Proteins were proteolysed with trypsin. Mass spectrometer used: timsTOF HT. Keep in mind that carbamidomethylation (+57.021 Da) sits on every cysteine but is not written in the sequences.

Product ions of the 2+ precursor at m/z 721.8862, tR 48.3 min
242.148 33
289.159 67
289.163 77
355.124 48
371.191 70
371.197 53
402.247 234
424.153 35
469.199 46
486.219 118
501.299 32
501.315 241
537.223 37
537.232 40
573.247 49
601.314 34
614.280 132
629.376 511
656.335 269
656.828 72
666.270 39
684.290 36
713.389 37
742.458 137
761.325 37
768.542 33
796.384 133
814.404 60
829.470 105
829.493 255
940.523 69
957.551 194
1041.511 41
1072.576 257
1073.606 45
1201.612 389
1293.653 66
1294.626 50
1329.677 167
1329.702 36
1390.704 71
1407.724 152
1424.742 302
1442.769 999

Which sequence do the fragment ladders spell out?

The precursor appears at m/z 721.8862 with charge 2+; its neutral mass is 1441.758 Da.

y series read C-terminus first; origin at water plus a proton (19.018):
y2 289.163: +270.145 = a gap that fits N + R (order open)
y3 402.247: +113.084 = L/I
y4 501.315: +99.068 = V
y5 629.376: +128.061 = Q
y6 742.458: +113.082 = L/I
y7 829.493: +87.035 = S
y8 957.551: +128.058 = Q
y9 1072.576: +115.025 = D
y10 1201.612: +129.036 = E
y11 1329.677: +128.065 = Q
From: last y ion; to: whole peptide (MH+); difference: 113.09 = L/I

b series, reading in from the N-terminus, initial value a proton (1.007):
b2 242.148: +241.141 = a gap that fits L/I + Q (order open)
b3 371.191: +129.043 = E
b4 486.219: +115.028 = D
b5 614.280: +128.061 = Q
b7 814.404: +200.124 = a gap that fits L/I + S, or T + V (order open)
b9 1041.511: +227.107 = a gap that fits L/I + N, or Q + V (order open)
Step from the last b ion to MH+ less water: 383.24 = an unresolved gap

The steps fix LQEDQSLQVL[270.145 Da], where a mass stands for residues that they leave open. Any L could be I.

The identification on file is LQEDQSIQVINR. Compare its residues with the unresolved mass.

Gap 270.145 -> NR (270.144)
Total: 1441.753 Da calculated, 1441.758 Da from the precursor.

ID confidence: very high
Fragment annotation: 289.163 -> y(2) +NR, 402.247 -> y(3) +I, 501.315 -> y(4) +V, 629.376 -> y(5) +Q, 742.458 -> y(6) +I, 829.493 -> y(7) +S, 957.551 -> y(8) +Q, 1072.576 -> y(9) +D, 1201.612 -> y(10) +E, 601.314 -> y(10)^2+, 1329.677 -> y(11) +Q, 242.148 -> b(2) +LQ, 371.191 -> b(3) +E, 486.219 -> b(4) +D, 614.280 -> b(5) +Q, 814.404 -> b(7) +SI, 1041.511 -> b(9) +QV, 940.523 -> y(8)-NH3, 656.335 -> y(11)-H2O^2+, 656.828 -> y(11)-NH3^2+, 469.199 -> b(4)-NH3, 684.290 -> b(6)-NH3, 796.384 -> b(7)-H2O, 1442.769 -> p